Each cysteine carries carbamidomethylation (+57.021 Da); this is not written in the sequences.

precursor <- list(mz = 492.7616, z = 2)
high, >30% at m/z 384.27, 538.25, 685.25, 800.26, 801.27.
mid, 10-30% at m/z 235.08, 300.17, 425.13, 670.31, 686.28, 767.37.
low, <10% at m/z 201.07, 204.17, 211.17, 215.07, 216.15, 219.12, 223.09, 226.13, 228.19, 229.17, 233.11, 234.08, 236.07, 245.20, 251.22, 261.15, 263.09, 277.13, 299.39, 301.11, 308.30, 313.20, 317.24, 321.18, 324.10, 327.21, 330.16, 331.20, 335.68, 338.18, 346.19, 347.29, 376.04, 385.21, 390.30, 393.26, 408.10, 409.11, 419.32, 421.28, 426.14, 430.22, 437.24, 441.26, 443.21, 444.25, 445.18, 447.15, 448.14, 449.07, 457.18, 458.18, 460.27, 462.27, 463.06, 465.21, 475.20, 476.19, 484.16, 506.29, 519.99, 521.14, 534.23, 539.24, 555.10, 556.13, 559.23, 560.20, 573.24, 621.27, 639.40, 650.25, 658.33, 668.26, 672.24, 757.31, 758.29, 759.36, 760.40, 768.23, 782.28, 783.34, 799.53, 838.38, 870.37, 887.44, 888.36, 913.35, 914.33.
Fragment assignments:
300.17	b3
321.18	y2-NH3
338.18	y2
408.10	y3-NH3
409.11	y3-NH3 isotope
425.13	y3
426.14	y3 isotope
447.15	b4
448.14	b4 isotope
538.25	y4
539.24	y4 isotope
668.26	y5-NH3
685.25	y5
686.28	y5 isotope
800.26	y6
801.27	y6 isotope
913.35	y7
914.33	y7 isotope
Assignment: ALDFLSYR
Confidence in the match: very strong
PTMs: none | Theoretical neutral mass: 983.5076 Da | Precursor mass error: +1.0 ppm | Cleavages seen: 6 of 7 | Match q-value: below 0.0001 | From protein: Regulatory protein RecX (recX, O31575) | Taxon: Bacillus subtilis | Measured neutral mass: 983.509 Da | Stretches of unproven order: Y7-R8

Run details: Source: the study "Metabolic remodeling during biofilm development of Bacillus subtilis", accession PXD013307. Species: Bacillus subtilis subsp. subtilis NCIB 3610 = ATCC 6051 = DSM 10. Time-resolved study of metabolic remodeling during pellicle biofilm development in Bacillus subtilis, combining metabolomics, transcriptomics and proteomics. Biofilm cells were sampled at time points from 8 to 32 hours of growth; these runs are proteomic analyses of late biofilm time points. The sample: strain: NCIB 3610; material: pellicle biofilm cells; time: 28 h. Proteins were proteolysed with trypsin. Fragmentation: HCD. The fragment scans are low resolution (about ±0.5 m/z).